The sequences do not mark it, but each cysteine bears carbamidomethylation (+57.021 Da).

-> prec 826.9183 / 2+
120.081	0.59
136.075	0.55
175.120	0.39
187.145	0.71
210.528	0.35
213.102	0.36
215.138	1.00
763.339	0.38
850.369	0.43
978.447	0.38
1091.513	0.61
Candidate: TLFTVLQSPDGTSMR 90%
PTMs: none; Elemental formula: C71H117N19O24S; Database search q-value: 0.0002; Order not shown by the fragments: T1-L2, F3-V5, P9-M14
Fragment annotation: 120.081 is imm. F | 175.120 is y1 | 187.145 is a2 | 215.138 is b2 | 763.339 is y7 | 850.369 is y8 | 978.447 is y9 | 1091.513 is y10

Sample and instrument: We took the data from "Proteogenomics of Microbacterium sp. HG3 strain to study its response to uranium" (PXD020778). The sample was obtained from Microbacterium sp. The protein sample was treated with trypsin for digestion. Instrument used: Q Exactive HF.